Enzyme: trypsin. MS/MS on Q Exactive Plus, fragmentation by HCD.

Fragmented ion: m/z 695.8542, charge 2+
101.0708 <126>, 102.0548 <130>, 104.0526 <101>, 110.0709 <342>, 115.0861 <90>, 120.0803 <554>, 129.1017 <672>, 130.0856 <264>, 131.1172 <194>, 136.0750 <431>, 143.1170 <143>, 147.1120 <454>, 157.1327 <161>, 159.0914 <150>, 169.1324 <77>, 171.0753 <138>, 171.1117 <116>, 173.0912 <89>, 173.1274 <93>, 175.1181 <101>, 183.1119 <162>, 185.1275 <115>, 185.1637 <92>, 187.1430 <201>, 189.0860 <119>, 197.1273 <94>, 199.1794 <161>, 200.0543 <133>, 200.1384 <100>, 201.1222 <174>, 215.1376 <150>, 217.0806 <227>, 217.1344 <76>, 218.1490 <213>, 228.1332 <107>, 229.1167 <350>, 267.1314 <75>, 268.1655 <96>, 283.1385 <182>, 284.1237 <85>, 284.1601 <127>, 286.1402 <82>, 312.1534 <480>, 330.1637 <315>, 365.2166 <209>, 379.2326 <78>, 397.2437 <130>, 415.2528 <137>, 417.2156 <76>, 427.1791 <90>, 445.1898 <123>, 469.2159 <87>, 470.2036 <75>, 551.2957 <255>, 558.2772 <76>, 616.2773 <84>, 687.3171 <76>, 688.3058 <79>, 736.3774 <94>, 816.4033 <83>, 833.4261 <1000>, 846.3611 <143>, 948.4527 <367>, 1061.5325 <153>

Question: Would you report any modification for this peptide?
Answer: Yes. Modification list: deamidation on N5.

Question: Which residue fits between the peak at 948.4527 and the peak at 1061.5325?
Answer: It works out to 113.0798, which fits leucine or isoleucine (L/I) (residue mass 113.0841).

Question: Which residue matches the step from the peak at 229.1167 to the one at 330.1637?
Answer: Spacing 101.0470 -> threonine (T), residue mass 101.0477.

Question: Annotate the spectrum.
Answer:
y1	147.1120
y2	218.1490
y3	365.2166
y4	551.2957
y6	736.3774
y7	833.4261
y7^2	417.2156
y8	948.4527
y9	1061.5325
b2	229.1167
b3	330.1637
b5	558.2772
y1-H2O	129.1017
y1-NH3	130.0856
y2-H2O	200.1384
y7-NH3	816.4033
b3-H2O	312.1534
a2	201.1222
internal TI-CO	187.1430
internal DT-CO	189.0860
internal TI-H2O	197.1273
internal TI	215.1376
internal DT	217.0806
internal PGQ	283.1385
internal DTIN[Deamidated]	445.1898
internal PGQW	469.2159
internal PGQWFA	687.3171
imm. Q	101.0708
imm. F	120.0803
imm. W	159.0914

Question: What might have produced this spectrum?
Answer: LDTIN[Deamidated]PGQWFAK
Probability correct: 0.99